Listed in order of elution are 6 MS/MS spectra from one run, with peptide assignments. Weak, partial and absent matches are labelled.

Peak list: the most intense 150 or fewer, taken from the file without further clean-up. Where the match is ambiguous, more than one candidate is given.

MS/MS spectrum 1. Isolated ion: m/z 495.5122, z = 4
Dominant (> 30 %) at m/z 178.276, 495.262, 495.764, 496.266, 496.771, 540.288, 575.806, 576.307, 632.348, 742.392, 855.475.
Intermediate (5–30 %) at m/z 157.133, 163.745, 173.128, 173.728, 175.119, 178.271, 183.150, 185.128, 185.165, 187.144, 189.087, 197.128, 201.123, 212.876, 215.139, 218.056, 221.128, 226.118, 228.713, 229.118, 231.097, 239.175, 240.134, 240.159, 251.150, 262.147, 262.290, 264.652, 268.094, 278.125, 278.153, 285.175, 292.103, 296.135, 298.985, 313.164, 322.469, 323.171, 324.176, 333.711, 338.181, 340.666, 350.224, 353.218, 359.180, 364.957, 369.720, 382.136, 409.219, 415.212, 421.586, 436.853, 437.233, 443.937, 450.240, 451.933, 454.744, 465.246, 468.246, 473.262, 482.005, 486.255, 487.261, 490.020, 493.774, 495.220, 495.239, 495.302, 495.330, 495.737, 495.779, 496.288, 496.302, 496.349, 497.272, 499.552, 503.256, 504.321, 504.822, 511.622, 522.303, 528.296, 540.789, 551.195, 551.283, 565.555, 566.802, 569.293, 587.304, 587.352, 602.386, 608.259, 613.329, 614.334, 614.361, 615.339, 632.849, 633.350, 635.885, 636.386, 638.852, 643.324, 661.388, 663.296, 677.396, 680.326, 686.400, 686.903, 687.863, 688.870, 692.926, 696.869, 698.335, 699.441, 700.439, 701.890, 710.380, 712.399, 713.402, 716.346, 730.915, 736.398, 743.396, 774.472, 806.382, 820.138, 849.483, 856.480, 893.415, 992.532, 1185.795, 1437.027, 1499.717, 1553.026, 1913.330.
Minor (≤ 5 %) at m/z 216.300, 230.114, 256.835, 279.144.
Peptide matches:
1. EKIDTELASHIVDLHMK	0.99
Peak assignments: 278.153 [y2]; 415.212 [y3]; 528.296 [y4]; 264.652 [y4^2]; 643.324 [y5]; 742.392 [y6]; 855.475 [y7]; 992.532 [y8]; 540.288 [y9^2]; 575.806 [y10^2]; 632.348 [y11^2]; 696.869 [y12^2]; 486.255 [b4]; 587.304 [b5]; 716.346 [b6]; 566.802 [y10-18^2]; 687.863 [y12-18^2]; 240.134 [b2-18]; 353.218 [b3-18]; 468.246 [b4-18]; 569.293 [b5-18]; 698.335 [b6-18]; 278.125 [internal ASH-18]; 296.135 [internal ASH]; 338.181 [internal SHI]; 409.219 [internal LASH]; 465.246 [internal HIVD]; 540.789 [y9^2 M+1]; 576.307 [y10^2 M+1]; 632.849 [y11^2 M+1]; 633.350 [y11^2 M+2]; 743.396 [y6 M+1]; 856.480 [y7 M+1]

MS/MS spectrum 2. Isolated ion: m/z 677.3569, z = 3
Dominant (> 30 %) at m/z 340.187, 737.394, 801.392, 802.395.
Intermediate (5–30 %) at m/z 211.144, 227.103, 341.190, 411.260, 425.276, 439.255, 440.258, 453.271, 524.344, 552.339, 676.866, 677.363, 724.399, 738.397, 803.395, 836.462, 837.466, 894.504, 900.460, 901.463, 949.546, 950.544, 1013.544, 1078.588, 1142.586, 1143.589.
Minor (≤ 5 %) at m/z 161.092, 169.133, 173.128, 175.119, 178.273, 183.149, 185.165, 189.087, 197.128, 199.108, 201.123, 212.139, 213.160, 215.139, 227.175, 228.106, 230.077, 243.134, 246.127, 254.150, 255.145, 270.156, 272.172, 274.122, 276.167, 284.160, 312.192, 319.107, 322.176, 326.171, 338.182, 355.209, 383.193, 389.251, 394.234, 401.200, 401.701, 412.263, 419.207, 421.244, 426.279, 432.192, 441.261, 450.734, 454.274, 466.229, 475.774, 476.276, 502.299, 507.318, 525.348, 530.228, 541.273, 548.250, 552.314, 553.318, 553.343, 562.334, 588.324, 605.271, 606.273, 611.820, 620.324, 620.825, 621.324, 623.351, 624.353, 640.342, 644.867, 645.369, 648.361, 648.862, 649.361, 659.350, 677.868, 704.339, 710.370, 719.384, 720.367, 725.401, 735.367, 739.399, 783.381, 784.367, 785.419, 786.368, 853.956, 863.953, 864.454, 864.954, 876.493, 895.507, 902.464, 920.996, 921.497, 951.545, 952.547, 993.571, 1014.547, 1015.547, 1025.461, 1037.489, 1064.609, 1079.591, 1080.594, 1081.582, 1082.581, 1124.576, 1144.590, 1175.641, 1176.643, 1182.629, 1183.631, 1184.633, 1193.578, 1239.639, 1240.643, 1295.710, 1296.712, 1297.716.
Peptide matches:
1. [Acetyl]-GVYTSGKGSSAVGLTAYITR	0.35
2. something unlisted	0.65
Peak assignments: 175.119 [y1]; 276.167 [y2]; 389.251 [y3]; 552.314 [y4]; 623.351 [y5]; 724.399 [y6]; 894.504 [y8]; 993.571 [y9]; 1064.609 [y10]; 199.108 [b2]; 735.367 [b7]; 1037.489 [b11]; 1193.578 [b13]; 876.493 [y8-18]; 553.318 [y4 M+1]; 624.353 [y5 M+1]; 725.401 [y6 M+1]; 895.507 [y8 M+1]

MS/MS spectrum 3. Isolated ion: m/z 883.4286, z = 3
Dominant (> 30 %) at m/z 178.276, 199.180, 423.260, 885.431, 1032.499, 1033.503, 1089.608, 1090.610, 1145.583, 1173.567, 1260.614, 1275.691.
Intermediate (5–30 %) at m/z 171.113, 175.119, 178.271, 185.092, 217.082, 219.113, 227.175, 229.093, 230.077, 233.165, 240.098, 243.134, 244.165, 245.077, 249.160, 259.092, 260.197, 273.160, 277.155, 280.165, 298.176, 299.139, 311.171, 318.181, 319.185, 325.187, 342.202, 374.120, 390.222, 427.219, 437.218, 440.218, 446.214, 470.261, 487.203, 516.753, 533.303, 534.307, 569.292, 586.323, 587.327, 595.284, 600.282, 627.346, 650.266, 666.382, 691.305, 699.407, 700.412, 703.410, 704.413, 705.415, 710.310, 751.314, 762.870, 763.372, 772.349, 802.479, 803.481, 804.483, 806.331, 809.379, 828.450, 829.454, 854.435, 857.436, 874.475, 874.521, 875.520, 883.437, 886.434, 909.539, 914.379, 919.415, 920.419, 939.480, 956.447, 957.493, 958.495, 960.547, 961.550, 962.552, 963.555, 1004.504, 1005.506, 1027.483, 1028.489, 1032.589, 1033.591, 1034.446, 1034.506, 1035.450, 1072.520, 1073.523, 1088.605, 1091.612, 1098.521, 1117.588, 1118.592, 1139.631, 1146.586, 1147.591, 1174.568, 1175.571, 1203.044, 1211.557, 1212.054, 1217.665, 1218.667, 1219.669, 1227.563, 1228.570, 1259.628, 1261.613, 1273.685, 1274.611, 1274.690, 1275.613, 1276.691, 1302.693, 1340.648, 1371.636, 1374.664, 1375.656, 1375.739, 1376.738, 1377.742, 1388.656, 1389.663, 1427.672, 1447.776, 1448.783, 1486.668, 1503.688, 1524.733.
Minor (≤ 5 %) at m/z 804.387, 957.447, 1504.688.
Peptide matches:
1. ILDEREEFIN[Deamidated]NTTDEELYYIK	0.75
2. ILDEREEFINN[Deamidated]TTDEELYYIK	0.20
The peaks do not settle the modification site.
Peak assignments (first sequence): 260.197 [y2]; 423.260 [y3]; 586.323 [y4]; 699.407 [y5]; 828.450 [y6]; 957.493 [y7]; 1072.520 [y8]; 1173.567 [y9]; 1274.611 [y10]; 1388.656 [y11]; 1503.688 [y12]; 1211.557 [y19^2]; 227.175 [b2]; 342.202 [b3]; 627.346 [b5]; 885.431 [b7]; 1032.499 [b8]; 516.753 [b8^2]; 1145.583 [b9]; 1260.614 [b10]; 1374.664 [b11]; 569.292 [y4-17]; 939.480 [y7-18]; 1371.636 [y11-17]; 1486.668 [y12-17]; 1203.044 [y19-17^2]; 199.180 [a2]; 857.436 [a7]; 1004.504 [a8]; 1117.588 [a9]; 374.120 [internal DEE]; 440.218 [internal LYY]; 487.203 [internal DEEL]; 587.327 [y4 M+1]; 700.412 [y5 M+1]; 829.454 [y6 M+1]; 886.434 [b7 M+1]; 958.495 [y7 M+1]; 1005.506 [a8 M+1]; 1033.503 [b8 M+1]; 1034.506 [b8 M+2]; 1073.523 [y8 M+1]; 1118.592 [a9 M+1]; 1146.586 [b9 M+1]; 1147.591 [b9 M+2]; 1174.568 [y9 M+1]; 1175.571 [y9 M+2]; 1212.054 [y19^2 M+1]; 1261.613 [b10 M+1]; 1275.613 [y10 M+1]; 1389.663 [y11 M+1]; 1504.688 [y12 M+1]

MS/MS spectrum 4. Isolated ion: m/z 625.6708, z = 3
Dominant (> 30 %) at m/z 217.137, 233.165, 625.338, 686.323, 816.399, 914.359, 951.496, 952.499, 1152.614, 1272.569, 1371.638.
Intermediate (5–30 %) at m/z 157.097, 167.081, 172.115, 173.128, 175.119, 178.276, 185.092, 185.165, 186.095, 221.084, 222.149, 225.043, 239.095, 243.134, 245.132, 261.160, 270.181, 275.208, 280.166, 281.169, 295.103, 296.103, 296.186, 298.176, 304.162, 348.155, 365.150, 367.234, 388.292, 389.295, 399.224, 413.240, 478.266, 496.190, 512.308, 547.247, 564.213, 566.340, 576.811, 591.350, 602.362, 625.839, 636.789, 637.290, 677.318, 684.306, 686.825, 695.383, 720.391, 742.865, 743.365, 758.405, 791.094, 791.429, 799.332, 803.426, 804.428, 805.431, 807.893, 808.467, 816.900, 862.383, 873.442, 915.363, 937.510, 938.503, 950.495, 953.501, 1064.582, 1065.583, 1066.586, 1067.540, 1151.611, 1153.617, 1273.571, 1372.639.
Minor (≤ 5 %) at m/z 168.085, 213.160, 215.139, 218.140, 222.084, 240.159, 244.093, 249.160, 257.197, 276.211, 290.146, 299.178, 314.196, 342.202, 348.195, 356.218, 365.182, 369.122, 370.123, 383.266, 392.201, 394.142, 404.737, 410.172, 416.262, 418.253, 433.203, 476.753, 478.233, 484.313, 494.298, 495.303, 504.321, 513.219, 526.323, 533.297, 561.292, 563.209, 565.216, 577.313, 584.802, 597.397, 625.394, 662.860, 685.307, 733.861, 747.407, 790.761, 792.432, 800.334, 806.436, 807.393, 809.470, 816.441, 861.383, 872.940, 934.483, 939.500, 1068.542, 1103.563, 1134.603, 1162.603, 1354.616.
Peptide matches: not identified

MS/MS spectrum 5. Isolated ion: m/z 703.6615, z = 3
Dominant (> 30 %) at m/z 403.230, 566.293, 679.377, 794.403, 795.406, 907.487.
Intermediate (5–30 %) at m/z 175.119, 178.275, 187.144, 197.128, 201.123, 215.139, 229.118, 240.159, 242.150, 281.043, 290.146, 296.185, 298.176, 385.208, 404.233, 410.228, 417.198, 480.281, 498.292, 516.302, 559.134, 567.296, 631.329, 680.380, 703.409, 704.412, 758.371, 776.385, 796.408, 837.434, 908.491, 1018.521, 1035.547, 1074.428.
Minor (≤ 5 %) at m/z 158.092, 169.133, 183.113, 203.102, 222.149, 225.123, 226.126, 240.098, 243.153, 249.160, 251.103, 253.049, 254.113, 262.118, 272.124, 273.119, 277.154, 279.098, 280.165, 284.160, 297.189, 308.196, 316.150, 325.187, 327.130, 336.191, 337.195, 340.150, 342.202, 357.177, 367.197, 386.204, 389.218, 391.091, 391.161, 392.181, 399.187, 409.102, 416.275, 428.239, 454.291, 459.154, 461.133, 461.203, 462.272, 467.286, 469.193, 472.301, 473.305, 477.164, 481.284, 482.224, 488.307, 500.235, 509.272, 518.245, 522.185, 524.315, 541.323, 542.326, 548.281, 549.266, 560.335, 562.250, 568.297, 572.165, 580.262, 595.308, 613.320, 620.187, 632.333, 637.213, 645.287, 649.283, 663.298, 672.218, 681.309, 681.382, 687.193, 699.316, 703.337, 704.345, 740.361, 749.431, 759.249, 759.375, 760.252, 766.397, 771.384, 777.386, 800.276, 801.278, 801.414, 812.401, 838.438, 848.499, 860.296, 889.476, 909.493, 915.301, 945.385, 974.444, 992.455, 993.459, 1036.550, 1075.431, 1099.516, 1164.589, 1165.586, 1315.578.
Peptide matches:
1. ITTSLDYC[Trioxidation]EQLDLYLDR	0.90
Peak assignments: 175.119 [y1]; 290.146 [y2]; 403.230 [y3]; 566.293 [y4]; 679.377 [y5]; 907.487 [y7]; 1035.547 [y8]; 1164.589 [y9]; 215.139 [b2]; 516.302 [b5]; 631.329 [b6]; 945.385 [b8]; 1074.428 [b9]; 1315.578 [b11]; 158.092 [y1-17]; 273.119 [y2-17]; 386.204 [y3-17]; 548.281 [y4-18]; 549.266 [y4-17]; 889.476 [y7-18]; 1018.521 [y8-17]; 509.272 [y8-18^2]; 649.283 [y10-18^2]; 197.128 [b2-18]; 298.176 [b3-18]; 385.208 [b4-18]; 498.292 [b5-18]; 613.320 [b6-18]; 776.385 [b7-18]; 187.144 [a2]; 488.307 [a5]; 183.113 [internal SL-18]; 201.123 [internal SL]; 203.102 [internal TT]; 229.118 [internal LD]; 242.150 [internal QL]; 249.160 [internal LY-28]; 251.103 [internal DY-28]; 253.049 [internal C[Trioxidation]E-28]; 277.154 [internal LY]; 279.098 [internal DY]; 281.043 [internal C[Trioxidation]E]; 316.150 [internal SLD]; 342.202 [internal LDL]; 357.177 [internal QLD]; 391.091 [internal C[Trioxidation]EQ-18]; 392.181 [internal LDY]; 409.102 [internal C[Trioxidation]EQ]; 417.198 [internal TSLD]; 522.185 [internal C[Trioxidation]EQL]; 559.134 [internal DYC[Trioxidation]E]; 572.165 [internal YC[Trioxidation]EQ]; 243.153 [internal QL M+1]; 404.233 [y3 M+1]; 567.296 [y4 M+1]; 568.297 [y4 M+2]; 632.333 [b6 M+1]; 680.380 [y5 M+1]; 681.382 [y5 M+2]; 777.386 [b7-18 M+1]; 908.491 [y7 M+1]; 909.493 [y7 M+2]; 1036.550 [y8 M+1]; 1075.431 [b9 M+1]; 1165.586 [y9 M+1]

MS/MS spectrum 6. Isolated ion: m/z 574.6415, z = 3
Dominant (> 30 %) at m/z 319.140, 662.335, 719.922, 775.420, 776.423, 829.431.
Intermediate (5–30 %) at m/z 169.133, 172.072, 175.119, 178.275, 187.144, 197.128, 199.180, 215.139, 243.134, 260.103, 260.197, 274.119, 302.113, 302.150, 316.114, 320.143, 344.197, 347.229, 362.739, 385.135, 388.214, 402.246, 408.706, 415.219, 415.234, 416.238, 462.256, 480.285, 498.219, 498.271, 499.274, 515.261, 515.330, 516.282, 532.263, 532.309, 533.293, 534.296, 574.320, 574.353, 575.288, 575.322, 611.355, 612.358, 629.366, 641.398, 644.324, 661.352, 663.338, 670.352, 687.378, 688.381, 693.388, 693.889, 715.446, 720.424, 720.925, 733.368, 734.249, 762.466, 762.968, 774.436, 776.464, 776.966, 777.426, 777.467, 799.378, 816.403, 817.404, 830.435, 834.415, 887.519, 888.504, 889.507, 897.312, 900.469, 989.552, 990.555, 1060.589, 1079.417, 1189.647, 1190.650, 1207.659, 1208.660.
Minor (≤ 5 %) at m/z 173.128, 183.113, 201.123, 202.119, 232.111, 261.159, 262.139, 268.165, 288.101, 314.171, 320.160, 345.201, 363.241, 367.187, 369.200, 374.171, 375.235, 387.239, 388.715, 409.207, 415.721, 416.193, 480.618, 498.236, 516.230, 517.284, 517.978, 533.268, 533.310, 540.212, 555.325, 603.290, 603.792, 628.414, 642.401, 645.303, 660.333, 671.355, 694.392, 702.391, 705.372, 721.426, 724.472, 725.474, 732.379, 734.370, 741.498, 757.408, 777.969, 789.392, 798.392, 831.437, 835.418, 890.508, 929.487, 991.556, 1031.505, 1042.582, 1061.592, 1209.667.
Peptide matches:
1. NGFPVFATIIEAN[Deamidated]SIK	0.99
Peak assignments: 260.197 [y2]; 347.229 [y3]; 462.256 [y4]; 533.293 [y5]; 775.420 [y7]; 388.214 [y7^2]; 888.504 [y8]; 989.552 [y9]; 1207.659 [y11]; 702.391 [y13^2]; 172.072 [b2]; 319.140 [b3]; 416.193 [b4]; 515.261 [b5]; 662.335 [b6]; 733.368 [b7]; 834.415 [b8]; 1060.589 [b10]; 757.408 [y7-18]; 693.388 [y13-18^2]; 302.113 [b3-17]; 498.236 [b5-17]; 644.324 [b6-18]; 645.303 [b6-17]; 816.403 [b8-18]; 929.487 [b9-18]; 1042.582 [b10-18]; 705.372 [a7]; 169.133 [internal PV-28]; 173.128 [internal SI-28]; 183.113 [internal SI-18]; 187.144 [internal TI-28]; 197.128 [internal PV]; 201.123 [internal SI]; 215.139 [internal TI]; 243.134 [internal IE]; 302.150 [internal GFP]; 314.171 [internal IEA]; 316.114 [internal EAN[Deamidated]]; 320.160 [internal FAT]; 344.197 [internal FPV]; 415.234 [internal PVFA]; 516.282 [internal PVFAT]; 629.366 [internal PVFATI]; 320.143 [b3 M+1]; 345.201 [internal FPV M+1]; 388.715 [y7^2 M+1]; 416.238 [internal PVFA M+1]; 517.284 [internal PVFAT M+1]; 534.296 [y5 M+1]; 663.338 [b6 M+1]; 693.889 [y13-18^2 M+1]; 694.392 [y13-18^2 M+2]; 734.370 [b7 M+1]; 776.423 [y7 M+1]; 777.426 [y7 M+2]; 817.404 [b8-18 M+1]; 835.418 [b8 M+1]; 889.507 [y8 M+1]; 890.508 [y8 M+2]; 990.555 [y9 M+1]; 991.556 [y9 M+2]; 1061.592 [b10 M+1]; 1208.660 [y11 M+1]; 1209.667 [y11 M+2]

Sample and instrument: Sample source (organism): Saccharomyces cerevisiae. Sample conditions: run type: fraction series; material: purified MCM2-7 double hexamer-Sld3/Sld7 protein complex; treatment: BS3 crosslinking; dose: 5 mM BS3; extract: tryptic peptides, size exclusion enriched crosslinked peptides; fraction: SEC fraction 9. Peptides were produced with trypsin as the protease. Instrument used: Orbitrap Fusion Lumos.